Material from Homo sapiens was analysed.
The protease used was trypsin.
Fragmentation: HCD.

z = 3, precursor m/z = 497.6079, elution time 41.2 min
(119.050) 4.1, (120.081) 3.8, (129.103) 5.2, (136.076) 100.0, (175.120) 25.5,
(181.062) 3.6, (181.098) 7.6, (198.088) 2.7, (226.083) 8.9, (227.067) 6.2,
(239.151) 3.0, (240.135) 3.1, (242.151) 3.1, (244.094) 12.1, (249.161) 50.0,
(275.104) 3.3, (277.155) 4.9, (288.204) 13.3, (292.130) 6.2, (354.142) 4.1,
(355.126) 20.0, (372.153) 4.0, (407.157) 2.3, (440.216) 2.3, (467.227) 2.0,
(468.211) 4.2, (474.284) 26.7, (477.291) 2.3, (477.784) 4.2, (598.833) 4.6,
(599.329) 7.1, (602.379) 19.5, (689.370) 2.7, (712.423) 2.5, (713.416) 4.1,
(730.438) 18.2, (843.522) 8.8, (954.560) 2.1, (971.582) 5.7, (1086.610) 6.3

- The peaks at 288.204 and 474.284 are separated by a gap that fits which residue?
  They sit 186.080 apart, and that matches tryptophan (W) (residue mass 186.079).

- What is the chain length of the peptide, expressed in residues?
  Number of residues: 11.

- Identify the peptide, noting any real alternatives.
  LYQDQLQKWIR
Posterior probability: 99%

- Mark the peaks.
  Imm-Y = 136.076, y(1) = 175.120, int QL = 242.151, int QD = 244.094, a(2) = 249.161, b(2) = 277.155, y(2) = 288.204, int YQ = 292.130, int QDQ = 372.153, int YQD = 407.157, y(3) = 474.284, y(7)-NH3++ = 477.784, y(9)-H2O++ = 598.833, y(9)-NH3++ = 599.329, y(4) = 602.379, y(10)++ = 689.370, y(5)-NH3 = 713.416, y(5) = 730.438, y(6) = 843.522, y(7)-NH3 = 954.560, y(7) = 971.582, y(8) = 1086.610

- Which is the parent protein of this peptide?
  Torsin-1B (TOR1B, O14657), residues 153 to 163.

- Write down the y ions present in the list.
  y1, y2, y3, y4, y5, y6, y7, y8 and y10.

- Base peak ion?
  The ion Imm-Y gives the peak at m/z 136.076; it corresponds to the immonium ion of tyrosine.